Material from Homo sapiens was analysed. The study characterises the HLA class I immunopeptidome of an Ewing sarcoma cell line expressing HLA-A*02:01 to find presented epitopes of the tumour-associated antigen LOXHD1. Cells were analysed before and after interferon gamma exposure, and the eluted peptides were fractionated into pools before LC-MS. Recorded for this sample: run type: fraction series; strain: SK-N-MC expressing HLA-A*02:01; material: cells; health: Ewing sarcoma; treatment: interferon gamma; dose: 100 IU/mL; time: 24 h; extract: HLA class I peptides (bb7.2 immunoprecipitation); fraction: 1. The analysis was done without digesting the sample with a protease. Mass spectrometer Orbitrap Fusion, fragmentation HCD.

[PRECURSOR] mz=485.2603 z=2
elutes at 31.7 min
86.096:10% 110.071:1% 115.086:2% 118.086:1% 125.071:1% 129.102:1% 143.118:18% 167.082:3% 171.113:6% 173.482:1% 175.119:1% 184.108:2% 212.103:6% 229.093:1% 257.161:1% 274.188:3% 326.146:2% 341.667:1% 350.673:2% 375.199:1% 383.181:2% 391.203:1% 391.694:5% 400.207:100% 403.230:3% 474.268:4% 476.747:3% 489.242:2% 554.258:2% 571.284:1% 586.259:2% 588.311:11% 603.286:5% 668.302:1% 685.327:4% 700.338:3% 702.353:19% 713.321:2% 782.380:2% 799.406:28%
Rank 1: GLPNNAERV - very strong, 99%
Mods: none | Chemical formula: C40H68N14O14 | Mass error: +2.2 ppm | Share of listed intensity explained: 87% | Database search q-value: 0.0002 | From protein: Cytoplasmic dynein 1 heavy chain 1 (DYNC1H1, Q14204)
Assigned peaks: y7++ 400.207; y7+ 799.406; y6+ 702.353; a2+ 143.118; y5+ 588.311; immonium L/I 86.096; internal-PN 212.103; b2+ 171.113; y7-NH3++ 391.694; y4+ 474.268; y6-NH3+ 685.327; y2+ 274.188; y3+ 403.230; precursor-NH3++ 476.747; internal-PNN 326.146; internal-PN-CO 184.108; y7-NH3+ 782.380; internal-NN 229.093; y2-NH3+ 257.161; y5-NH3+ 571.284; y1+ 118.086; y7-H2O++ 391.203